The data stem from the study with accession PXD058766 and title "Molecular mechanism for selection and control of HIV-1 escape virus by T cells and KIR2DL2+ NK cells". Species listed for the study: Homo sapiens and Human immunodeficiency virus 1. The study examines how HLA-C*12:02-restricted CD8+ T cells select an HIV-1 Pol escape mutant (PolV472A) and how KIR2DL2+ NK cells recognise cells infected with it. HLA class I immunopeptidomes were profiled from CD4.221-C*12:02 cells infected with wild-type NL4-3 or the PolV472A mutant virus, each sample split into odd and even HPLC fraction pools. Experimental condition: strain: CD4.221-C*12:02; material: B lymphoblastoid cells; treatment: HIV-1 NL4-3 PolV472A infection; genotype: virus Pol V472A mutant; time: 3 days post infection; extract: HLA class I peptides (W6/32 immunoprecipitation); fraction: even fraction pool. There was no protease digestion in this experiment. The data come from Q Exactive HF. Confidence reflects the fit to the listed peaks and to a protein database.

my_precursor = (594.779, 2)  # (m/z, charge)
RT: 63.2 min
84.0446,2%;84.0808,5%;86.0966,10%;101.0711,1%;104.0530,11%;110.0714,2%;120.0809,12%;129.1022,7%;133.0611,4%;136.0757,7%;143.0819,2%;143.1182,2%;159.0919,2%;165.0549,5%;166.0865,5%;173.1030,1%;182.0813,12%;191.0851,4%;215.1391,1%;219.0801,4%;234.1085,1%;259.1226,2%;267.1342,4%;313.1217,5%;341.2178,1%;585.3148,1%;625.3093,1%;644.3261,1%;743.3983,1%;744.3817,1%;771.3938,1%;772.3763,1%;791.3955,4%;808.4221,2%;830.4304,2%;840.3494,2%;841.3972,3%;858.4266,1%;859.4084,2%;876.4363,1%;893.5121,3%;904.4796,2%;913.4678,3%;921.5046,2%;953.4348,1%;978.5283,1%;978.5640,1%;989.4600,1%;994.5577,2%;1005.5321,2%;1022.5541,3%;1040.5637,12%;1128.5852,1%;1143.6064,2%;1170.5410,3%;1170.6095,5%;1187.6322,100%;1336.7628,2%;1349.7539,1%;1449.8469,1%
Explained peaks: y_1 +Y = 182.0813, y_2 +M = 313.1217, y_7 = 989.4600, b_7 = 876.4363, b_5-NH3 = 625.3093, b_6-H2O = 771.3938, b_6-NH3 = 772.3763, b_7-H2O = 858.4266, b_7-NH3 = 859.4084, a_1 = 101.0711, immonium Q-NH3 = 84.0446, immonium K-NH3 = 84.0808, immonium M = 104.0530, immonium F = 120.0809, immonium Y = 136.0757, immonium W = 159.0919
Top hit: QAKQWFSMY
Match probability: 0.90
Also possible: none found
Mods: none
Molecular formula: C56H77N13O14S
Bond coverage: 3 of 8
Precursor neutral mass: 1187.543 Da
Order taken from the database: Q1-A2, K3-S7